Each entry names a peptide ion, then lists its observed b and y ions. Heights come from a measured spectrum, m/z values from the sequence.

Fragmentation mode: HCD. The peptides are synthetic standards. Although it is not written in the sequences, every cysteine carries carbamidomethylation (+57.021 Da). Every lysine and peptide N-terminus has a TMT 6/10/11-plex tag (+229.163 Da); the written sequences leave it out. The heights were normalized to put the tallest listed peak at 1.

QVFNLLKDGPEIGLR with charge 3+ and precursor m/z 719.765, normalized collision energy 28
175.119 <0.040> <y1>
358.229 <0.040> <b1>
457.297 <0.020> <b2>
458.309 <0.040> <y4>
604.366 <0.010> <b3>
651.421 <0.020> <b7++>
708.934 <0.140> <b8++>
718.409 <0.020> <b4>
720.443 <1.000> <y11++>
737.445 <0.020> <b9++>
741.425 <0.150> <y7>
831.493 <0.020> <b5>
850.493 <0.040> <b11++>
850.998 <0.060> <y13++>
856.452 <0.020> <y8>
900.533 <0.020> <y14++>
907.035 <0.010> <b12++>
935.546 <0.020> <b13++>
992.088 <0.020> <b14++>

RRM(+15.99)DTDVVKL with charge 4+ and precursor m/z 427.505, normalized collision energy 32
132.102 <0.090> <y1>
268.816 <0.160> <b4+++>
271.690 <0.010> <b2++>
302.499 <0.010> <b5+++>
340.841 <1.000> <b6+++>
373.864 <0.100> <b7+++>
402.721 <0.050> <b4++>
406.887 <0.020> <b8+++>
489.360 <0.710> <y2>
510.758 <0.850> <b6++>
525.973 <0.180> <b9+++>
560.293 <0.280> <b7++>
588.428 <0.090> <y3>
609.827 <0.020> <b8++>
687.497 <0.030> <y4>
903.571 <0.020> <y6>

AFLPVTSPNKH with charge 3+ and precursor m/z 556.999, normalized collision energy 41
156.077 <0.470> <y1>
257.171 <0.020> <y2++>
301.207 <0.120> <b1>
314.192 <0.050> <y3++>
362.719 <0.170> <y4++>
406.235 <0.040> <y5++>
448.276 <0.430> <b2>
513.335 <0.110> <y2>
561.360 <1.000> <b3>
627.378 <0.090> <y3>
658.413 <0.040> <b4>
724.430 <0.190> <y4>
757.481 <0.100> <b5>
811.462 <0.050> <y5>
858.529 <0.030> <b6>
912.510 <0.040> <y6>

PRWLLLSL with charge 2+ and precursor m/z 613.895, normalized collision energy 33
132.102 <0.210> <y1>
219.134 <0.810> <y2>
332.218 <0.080> <y3>
391.747 <0.110> <b4++>
448.289 <0.910> <b5++>
504.831 <1.000> <b6++>
548.347 <0.750> <b7++>
782.487 <0.140> <b4>
895.572 <0.410> <b5>
1008.656 <0.330> <b6>

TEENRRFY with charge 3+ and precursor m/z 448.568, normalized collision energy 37
182.081 <0.270> <y1>
329.150 <0.070> <y2>
331.218 <0.480> <b1>
378.201 <0.470> <y5++>
430.227 <0.180> <b5++>
442.722 <0.190> <y6++>
460.260 <1.000> <b2>
485.251 <0.170> <y3>
507.244 <0.070> <y7++>
589.303 <0.670> <b3>
703.346 <0.120> <b4>

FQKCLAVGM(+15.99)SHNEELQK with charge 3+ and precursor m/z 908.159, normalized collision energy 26
376.276 <0.667> <y1>
377.239 <0.190> <b1>
431.781 <0.095> <b3++>
504.334 <0.571> <y2>
505.297 <0.095> <b2>
511.797 <0.238> <b4++>
563.806 <0.333> <y7++>
568.339 <0.524> <b5++>
603.857 <1.000> <b6++>
607.322 <0.143> <y8++>
617.418 <0.524> <y3>
653.391 <0.571> <b7++>
681.902 <0.524> <b8++>
709.351 <0.048> <y10++>
746.461 <0.476> <y4>
755.420 <0.095> <b9++>
798.936 <0.048> <b10++>
867.465 <0.190> <b11++>
875.504 <0.714> <y5>
924.487 <0.143> <b12++>
989.008 <0.095> <b13++>
989.547 <0.810> <y6>
1022.586 <0.143> <b4>
1053.529 <0.095> <b14++>
1109.590 <0.095> <y15++>
1110.071 <0.095> <b15++>
1126.605 <0.286> <y7>
1174.101 <0.095> <b16++>
1206.707 <0.428> <b6>
1213.637 <0.238> <y8>
1305.775 <0.381> <b7>
1362.797 <0.190> <b8>
1417.694 <0.095> <y10>

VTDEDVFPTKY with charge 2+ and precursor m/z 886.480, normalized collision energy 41
329.239 <0.370> <b1>
430.286 <0.110> <b2>
539.339 <0.190> <y2>
545.313 <0.440> <b3>
640.387 <0.070> <y3>
674.356 <0.090> <b4>
737.440 <0.510> <y4>
789.383 <1.000> <b5>
795.943 <0.010> <b10++>
884.508 <0.130> <y5>
888.451 <0.240> <b6>
983.576 <0.040> <y6>
1035.520 <0.140> <b7>
1098.603 <0.020> <y7>
1227.646 <0.020> <y8>
1443.720 <0.010> <y10>

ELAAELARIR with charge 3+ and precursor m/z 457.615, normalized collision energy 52
175.119 <0.490> <y1>
258.174 <0.020> <y4++>
288.203 <0.150> <y2>
314.716 <0.040> <y5++>
359.213 <1.000> <b1>
414.756 <0.010> <y7++>
444.304 <0.220> <y3>
450.275 <0.020> <y8++>
472.297 <0.680> <b2>
515.341 <0.130> <y4>
543.334 <0.480> <b3>
614.371 <0.140> <b4>
628.425 <0.010> <y5>
743.414 <0.070> <b5>
828.505 <0.010> <y7>

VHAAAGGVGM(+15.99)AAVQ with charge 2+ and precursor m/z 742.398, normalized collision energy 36
147.076 <0.190> <y1>
246.145 <0.120> <y2>
329.239 <0.040> <b1>
397.230 <0.390> <b7++>
446.764 <0.170> <b8++>
466.298 <0.070> <b2>
475.274 <1.000> <b9++>
537.335 <0.090> <b3>
548.792 <0.670> <b10++>
584.311 <0.250> <b11++>
608.372 <0.110> <b4>
619.829 <0.050> <b12++>
679.409 <0.100> <b5>
736.430 <0.060> <b6>
793.452 <0.140> <b7>
892.520 <0.140> <b8>
949.542 <0.100> <b9>
1096.577 <0.020> <b10>
1167.614 <0.020> <b11>
1238.651 <0.020> <b12>

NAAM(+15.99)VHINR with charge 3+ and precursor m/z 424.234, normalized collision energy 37
175.119 <0.450> <y1>
270.156 <0.340> <y4++>
289.162 <0.210> <y2>
319.690 <0.030> <y5++>
344.213 <0.220> <b1>
393.208 <0.020> <y6++>
402.246 <0.700> <y3>
415.250 <0.750> <b2>
486.287 <1.000> <b3>
539.305 <0.690> <y4>
633.323 <0.210> <b4>
638.373 <0.170> <y5>
732.391 <0.070> <b5>